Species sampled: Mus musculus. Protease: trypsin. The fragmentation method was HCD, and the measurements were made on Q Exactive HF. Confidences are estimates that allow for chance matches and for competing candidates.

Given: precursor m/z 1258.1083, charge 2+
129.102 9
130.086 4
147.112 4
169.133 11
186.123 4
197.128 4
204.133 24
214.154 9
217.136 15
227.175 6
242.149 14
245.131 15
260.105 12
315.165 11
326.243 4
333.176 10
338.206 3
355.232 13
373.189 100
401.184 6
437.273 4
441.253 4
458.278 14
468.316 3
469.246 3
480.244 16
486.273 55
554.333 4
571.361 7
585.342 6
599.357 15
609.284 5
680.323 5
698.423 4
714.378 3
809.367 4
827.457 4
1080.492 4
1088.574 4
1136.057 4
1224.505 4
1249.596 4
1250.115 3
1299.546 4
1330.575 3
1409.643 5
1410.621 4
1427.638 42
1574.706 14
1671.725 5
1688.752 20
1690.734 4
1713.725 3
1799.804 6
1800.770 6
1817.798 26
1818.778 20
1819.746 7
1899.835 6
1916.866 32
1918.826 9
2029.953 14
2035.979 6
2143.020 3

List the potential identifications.
1) LMQLIVENFPSYRDEAEFEGK [99%]

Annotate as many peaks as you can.
y1-H2O at 129.102 | y1-NH3 at 130.086 | y1 at 147.112 | y2-H2O at 186.123 | y2 at 204.133 | internal-QL-CO at 214.154 | a2 at 217.136 | internal-LI at 227.175 | internal-QL at 242.149 | b2 at 245.131 | internal-MQ at 260.105 | y3-H2O at 315.165 | internal-LIV at 326.243 | y3 at 333.176 | internal-QLI at 355.232 | b3 at 373.189 | a4 at 458.278 | b4-NH3 at 469.246 | y4 at 480.244 | b4 at 486.273 | a5 at 571.361 | b5 at 599.357 | y5 at 609.284 | y6 at 680.323 | b6 at 698.423 | y7 at 809.367 | y9 at 1080.492 | b9 at 1088.574 | y19++ at 1136.057 | parent-NH3++ at 1249.596 | y11 at 1330.575 | y12-NH3 at 1410.621 | y12 at 1427.638 | y13 at 1574.706 | y14-NH3 at 1671.725 | y14 at 1688.752 | y15-NH3 at 1800.770 | y15 at 1817.798 | y16-NH3 at 1899.835 | y16 at 1916.866 | y17 at 2029.953 | b17 at 2035.979 | y18 at 2143.020

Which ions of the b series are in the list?
b2, b3, b4, b5, b6, b9 and b17.

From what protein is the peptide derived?
Queuosine 5'-phosphate N-glycosylase/hydrolase (QNG1, G3X8U3), residues 179 to 199.

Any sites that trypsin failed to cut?
missed=1; after R13.